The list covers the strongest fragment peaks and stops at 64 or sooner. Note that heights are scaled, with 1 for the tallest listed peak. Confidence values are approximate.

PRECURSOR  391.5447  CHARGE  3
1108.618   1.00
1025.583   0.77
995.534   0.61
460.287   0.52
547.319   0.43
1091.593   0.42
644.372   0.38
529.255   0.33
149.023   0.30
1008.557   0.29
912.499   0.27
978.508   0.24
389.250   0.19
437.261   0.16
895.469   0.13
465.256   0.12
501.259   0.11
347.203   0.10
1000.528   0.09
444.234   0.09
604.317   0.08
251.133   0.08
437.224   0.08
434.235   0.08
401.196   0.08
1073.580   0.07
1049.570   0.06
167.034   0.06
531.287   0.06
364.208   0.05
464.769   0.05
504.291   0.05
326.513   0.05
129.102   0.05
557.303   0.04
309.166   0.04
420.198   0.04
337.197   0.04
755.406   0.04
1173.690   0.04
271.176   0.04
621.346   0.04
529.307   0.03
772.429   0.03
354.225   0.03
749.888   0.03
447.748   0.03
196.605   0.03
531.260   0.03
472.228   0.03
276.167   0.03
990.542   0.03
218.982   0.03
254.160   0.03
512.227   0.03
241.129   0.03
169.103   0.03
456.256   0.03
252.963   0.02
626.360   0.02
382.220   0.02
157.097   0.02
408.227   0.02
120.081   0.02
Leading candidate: M[Oxidation]PRQPSATRL
Confidence in the match: confident
PTMs: oxidation on M1 | Precursor mass error: -0.8 ppm | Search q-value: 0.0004 | Observed mass: 1171.612 Da | Residues the ladder does not order: T8-L10
Peak assignments:
* 389.250 = y3
* 460.287 = y4
* 547.319 = y5
* 644.372 = y6
* 772.429 = y7
* 464.769 = y8^2
* 1025.583 = y9
* 401.196 = b3
* 529.255 = b4
* 271.176 = y2-NH3
* 529.307 = y5-H2O
* 626.360 = y6-H2O
* 755.406 = y7-NH3
* 456.256 = y8-NH3^2
* 1008.557 = y9-NH3
* 504.291 = y9-H2O^2
* 337.197 = b3-CH4SO
* 465.256 = b4-CH4SO
* 512.227 = b4-NH3
* 501.259 = a4
* 382.220 = internal PRQ

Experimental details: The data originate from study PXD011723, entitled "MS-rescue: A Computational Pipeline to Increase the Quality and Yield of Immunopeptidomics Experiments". The sample was prepared from Homo sapiens. Detergent lysis, W6/32 anti-HLA class I immunoprecipitation, acid elution, reversed-phase prefractionation pooled into two fractions (odd/even), nano-UPLC-MS/MS on Orbitrap Fusion Lumos, unspecific cleavage, label-free. Data were acquired on peptides that had not been treated with a protease. Mass spectrometer used: Orbitrap Fusion Lumos.